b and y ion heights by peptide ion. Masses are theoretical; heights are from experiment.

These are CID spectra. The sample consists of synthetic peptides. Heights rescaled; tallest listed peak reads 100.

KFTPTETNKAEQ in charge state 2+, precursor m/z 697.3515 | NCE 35
276.119 / 5.0 y2
347.156 / 1.0 y3
377.218 / 5.0 b3
475.251 / 2.0 y4
509.246 / 6.0 y9^2+
524.277 / 1.0 b9^2+
559.770 / 9.0 y10^2+
575.319 / 3.0 b5
589.294 / 3.0 y5
624.317 / 27.0 b11^2+
633.304 / 100.0 y11^2+
690.342 / 5.0 y6
704.361 / 2.0 b6
805.409 / 2.0 b7
819.384 / 2.0 y7
919.452 / 1.0 b8
920.432 / 4.0 y8
1017.485 / 27.0 y9
1047.547 / 7.0 b9
1118.532 / 18.0 y10
1247.627 / 6.0 b11
1265.601 / 7.0 y11

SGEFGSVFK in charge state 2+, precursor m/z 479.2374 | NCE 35
145.061 / 12.0 b2
147.113 / 6.0 y1
274.103 / 40.0 b3
294.181 / 26.0 y2
342.689 / 1.0 y6^2+
393.250 / 19.0 y3
407.211 / 15.0 y7^2+
421.172 / 30.0 b4
435.721 / 5.0 y8^2+
537.303 / 76.0 y5
565.225 / 2.0 b6
664.294 / 6.0 b7
684.372 / 100.0 y6
811.362 / 11.0 b8
813.414 / 21.0 y7
870.436 / 4.0 y8

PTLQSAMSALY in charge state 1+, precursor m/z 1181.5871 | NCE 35
440.250 / 26.0 b4
527.282 / 6.0 b5
598.320 / 10.0 b6
729.360 / 18.0 b7
742.344 / 2.0 y7
816.392 / 12.0 b8
870.403 / 9.0 y8
887.429 / 47.0 b9
983.487 / 13.0 y9
1000.513 / 100.0 b10

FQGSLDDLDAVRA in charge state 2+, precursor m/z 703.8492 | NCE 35
246.156 / 13.0 y2
276.134 / 22.0 b2
333.156 / 4.0 b3
345.224 / 6.0 y3
416.262 / 14.0 y4
420.188 / 3.0 b4
531.289 / 17.0 y5
533.272 / 6.0 b5
566.286 / 1.0 y11^2+
630.315 / 9.0 y12^2+
644.373 / 12.0 y6
648.299 / 9.0 b6
659.325 / 29.0 b12^2+
759.400 / 17.0 y7
763.326 / 6.0 b7
874.427 / 54.0 y8
876.410 / 5.0 b8
987.511 / 20.0 y9
991.437 / 8.0 b9
1062.474 / 3.0 b10
1074.543 / 11.0 y10
1131.564 / 100.0 y11
1161.542 / 11.0 b11

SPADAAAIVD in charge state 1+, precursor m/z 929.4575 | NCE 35
371.156 / 7.0 b4
442.193 / 7.0 b5
513.230 / 9.0 b6
559.309 / 20.0 y6
584.267 / 28.0 b7
674.336 / 2.0 y7
697.352 / 100.0 b8
745.373 / 3.0 y8
796.420 / 90.0 b9
842.425 / 1.0 y9

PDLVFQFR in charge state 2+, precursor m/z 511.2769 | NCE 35
175.119 / 2.0 y1
213.087 / 26.0 b2
322.187 / 9.0 y2
326.171 / 34.0 b3
425.239 / 30.0 b4
450.246 / 16.0 y3
572.308 / 6.0 b5
597.314 / 100.0 y4
696.383 / 44.0 y5
700.366 / 5.0 b6
809.467 / 39.0 y6
847.435 / 3.0 b7
924.494 / 11.0 y7

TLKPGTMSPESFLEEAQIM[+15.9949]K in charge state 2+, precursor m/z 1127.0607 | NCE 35
407.232 / 2.3 y3
535.291 / 2.3 y4
606.328 / 7.0 y5
695.358 / 9.3 b13^2+
729.396 / 7.0 b7
735.371 / 9.3 y6
816.428 / 9.3 b8
864.413 / 7.0 y7
913.481 / 2.3 b9
923.948 / 37.2 b17^2+
955.947 / 100.0 y17^2+
977.497 / 7.0 y8
980.490 / 2.3 b18^2+
1019.995 / 48.8 y18^2+
1042.524 / 9.3 b10
1076.537 / 2.3 y19^2+
1211.598 / 9.3 y10
1276.624 / 4.7 b12
1389.708 / 7.0 b13
1437.693 / 39.5 y12
1518.751 / 9.3 b14
1524.725 / 25.6 y13
1647.793 / 9.3 b15
1655.766 / 9.3 y14
1718.831 / 9.3 b16
1756.813 / 4.7 y15
1813.835 / 4.7 y16
1846.889 / 37.2 b17
1910.887 / 72.1 y17
1959.973 / 11.6 b18

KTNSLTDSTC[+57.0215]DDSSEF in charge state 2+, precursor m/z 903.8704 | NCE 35
295.129 / 2.7 y2
344.193 / 2.7 b3
382.161 / 4.0 y3
431.225 / 2.7 b4
469.193 / 4.0 y4
544.309 / 32.0 b5
584.220 / 4.0 y5
612.264 / 1.3 b11^2+
645.357 / 30.7 b6
669.778 / 5.3 b12^2+
699.247 / 8.0 y6
713.294 / 13.3 b13^2+
756.810 / 8.0 b14^2+
760.384 / 56.0 b7
821.331 / 100.0 b15^2+
847.416 / 36.0 b8
859.277 / 29.3 y7
948.463 / 40.0 b9
960.325 / 22.7 y8
1047.357 / 30.7 y9
1108.494 / 28.0 b10
1162.384 / 24.0 y10
1223.521 / 18.7 b11
1263.432 / 41.3 y11
1338.548 / 28.0 b12
1376.516 / 5.3 y12
1425.580 / 29.3 b13
1463.548 / 4.0 y13
1512.612 / 24.0 b14
1577.591 / 2.7 y14
1641.654 / 2.7 b15

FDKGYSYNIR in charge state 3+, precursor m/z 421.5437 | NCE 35
175.119 / 6.0 y1
201.627 / 3.0 y3^2+
263.103 / 8.0 b2
283.158 / 24.0 y4^2+
288.203 / 25.0 y2
306.145 / 4.0 b5^2+
326.674 / 40.0 y5^2+
349.661 / 15.0 b6^2+
391.198 / 3.0 b3
402.246 / 100.0 y3
408.206 / 49.0 y6^2+
431.193 / 9.0 b7^2+
436.717 / 4.0 y7^2+
448.219 / 1.0 b4
488.214 / 5.0 b8^2+
500.764 / 19.0 y8^2+
558.278 / 36.0 y9^2+
565.309 / 39.0 y4
611.282 / 20.0 b5
652.341 / 13.0 y5
698.314 / 24.0 b6
861.378 / 3.0 b7
872.426 / 1.0 y7

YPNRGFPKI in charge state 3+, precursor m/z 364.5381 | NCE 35
132.102 / 5.0 y1
261.123 / 2.0 b2
357.250 / 7.0 y3
359.224 / 10.0 y6^2+
416.245 / 20.0 y7^2+
416.709 / 5.0 b7^2+
464.772 / 100.0 y8^2+
480.756 / 7.0 b8^2+
735.357 / 2.0 b6

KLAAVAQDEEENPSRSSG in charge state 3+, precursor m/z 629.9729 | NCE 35
242.186 / 2.0 b2
250.103 / 7.0 y3
295.648 / 24.0 y6^2+
313.223 / 3.0 b3
352.670 / 8.0 y7^2+
384.261 / 7.0 b4
399.229 / 3.0 b8^2+
406.204 / 6.0 y4
417.191 / 4.0 y8^2+
463.751 / 7.0 b9^2+
481.712 / 3.0 y9^2+
483.329 / 45.0 b5
493.237 / 10.0 y5
528.272 / 13.0 b10^2+
546.234 / 2.0 y10^2+
554.366 / 10.0 b6
590.289 / 100.0 y6
592.793 / 34.0 b11^2+
603.747 / 3.0 y11^2+
649.815 / 32.0 b12^2+
667.776 / 5.0 y12^2+
682.425 / 10.0 b7
698.341 / 4.0 b13^2+
703.295 / 31.0 y13^2+
704.332 / 31.0 y7
741.857 / 3.0 b14^2+
752.829 / 4.0 y14^2+
788.348 / 2.0 y15^2+
797.452 / 5.0 b8
819.908 / 87.0 b15^2+
823.866 / 2.0 y16^2+
833.375 / 11.0 y8
863.424 / 43.0 b16^2+
880.408 / 4.0 y17^2+
906.940 / 4.0 b17^2+
926.494 / 8.0 b9
962.417 / 4.0 y9
1055.537 / 9.0 b10
1184.579 / 6.0 b11
1206.487 / 1.0 y11
1298.622 / 6.0 b12

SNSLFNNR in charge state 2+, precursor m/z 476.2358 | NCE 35
175.119 / 5.0 y1
202.082 / 29.0 b2
289.162 / 21.0 y2
375.698 / 6.0 y6^2+
402.198 / 13.0 b4
403.205 / 35.0 y3
432.720 / 7.0 y7^2+
549.267 / 6.0 b5
550.273 / 100.0 y4
663.357 / 30.0 y5
750.389 / 52.0 y6
777.353 / 3.0 b7

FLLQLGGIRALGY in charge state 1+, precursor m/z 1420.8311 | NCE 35
579.325 / 8.0 y5
615.386 / 14.0 b5
729.429 / 6.0 b7
749.430 / 7.0 y7
806.452 / 16.0 y8
842.513 / 9.0 b8
919.536 / 11.0 y9
998.615 / 100.0 b9
1047.595 / 4.0 y10
1069.652 / 18.0 b10
1160.679 / 22.0 y11
1182.736 / 15.0 b11
1239.757 / 34.0 b12
1273.763 / 12.0 y12

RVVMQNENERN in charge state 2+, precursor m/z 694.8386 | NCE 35
289.162 / 15.1 y2
355.245 / 6.1 b3
486.286 / 9.1 b4
517.720 / 3.0 y8^2+
532.247 / 27.3 y4
614.344 / 24.2 b5
616.788 / 6.1 y10^2+
628.812 / 100.0 b10^2+
661.290 / 9.1 y5
728.387 / 12.1 b6
775.333 / 6.1 y6
857.430 / 36.4 b7
903.391 / 6.1 y7
971.473 / 12.1 b8
1034.432 / 6.1 y8
1100.515 / 45.5 b9
1133.500 / 9.1 y9
1232.569 / 15.1 y10